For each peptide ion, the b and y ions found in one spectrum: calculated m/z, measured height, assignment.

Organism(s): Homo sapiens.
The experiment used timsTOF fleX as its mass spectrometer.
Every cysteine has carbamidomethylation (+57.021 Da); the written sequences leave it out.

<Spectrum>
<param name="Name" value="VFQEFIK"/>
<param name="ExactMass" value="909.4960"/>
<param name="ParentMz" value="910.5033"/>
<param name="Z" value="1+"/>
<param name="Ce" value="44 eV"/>
<m_z>375.2027 407.2653 504.2453 536.3079 651.3137 664.3665 764.3978 811.4349</m_z>
<rel>999 706 706 525 656 515 404 525</rel>
<ann>"b3" "y3" "b4" "y4" "b5" "y5" "b6" "y6"</ann>
</Spectrum>

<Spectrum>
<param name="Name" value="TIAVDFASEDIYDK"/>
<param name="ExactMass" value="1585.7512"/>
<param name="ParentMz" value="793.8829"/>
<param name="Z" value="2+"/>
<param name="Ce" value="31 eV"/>
<m_z>215.1390 286.1761 385.2445 425.2031 500.2715 538.2872 647.3399 653.3141 718.3770 782.3567 805.4091 869.3887 940.4258 1049.4786 1087.4943 1162.5626 1202.5211 1301.5896 1372.6267</m_z>
<rel>835 214 557 999 414 414 564 714 307 757 457 464 457 157 250 378 678 407 64</rel>
<ann>"b2" "b3" "b4" "y3" "b5" "y4" "b6" "y5" "b7" "y6" "b8" "y7" "y8" "b10" "y9" "b11" "y10" "y11" "y12"</ann>
</Spectrum>

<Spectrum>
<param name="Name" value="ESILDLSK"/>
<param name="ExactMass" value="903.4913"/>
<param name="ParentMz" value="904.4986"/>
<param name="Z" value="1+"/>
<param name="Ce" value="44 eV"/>
<m_z>347.2289 462.2558 558.2770 671.3610 688.4240 758.3931 775.4560</m_z>
<rel>999 719 487 553 165 231 74</rel>
<ann>"y3" "y4" "b5" "b6" "y6" "b7" "y7"</ann>
</Spectrum>

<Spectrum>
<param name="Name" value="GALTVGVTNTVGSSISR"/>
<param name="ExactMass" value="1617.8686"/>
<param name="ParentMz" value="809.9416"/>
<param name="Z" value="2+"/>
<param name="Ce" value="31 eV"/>
<m_z>242.1499 262.1510 343.1976 442.2660 462.2671 499.2875 549.2991 598.3559 606.3206 699.4036 705.3890 806.4366 813.4465 914.4942 920.4796 1013.5626 1021.5273 1070.5841 1120.5957 1157.6161 1177.6172 1276.6855 1377.7333 1444.7642</m_z>
<rel>536 614 999 392 313 868 385 790 744 170 960 327 189 379 685 150 685 229 790 327 797 235 536 261</rel>
<ann>"b3" "y2" "b4" "b5" "y4" "b6" "y5" "b7" "y6" "b8" "y7" "y8" "b9" "b10" "y9" "b11" "y10" "b12" "y11" "b13" "y12" "y13" "y14" "b16"</ann>
</Spectrum>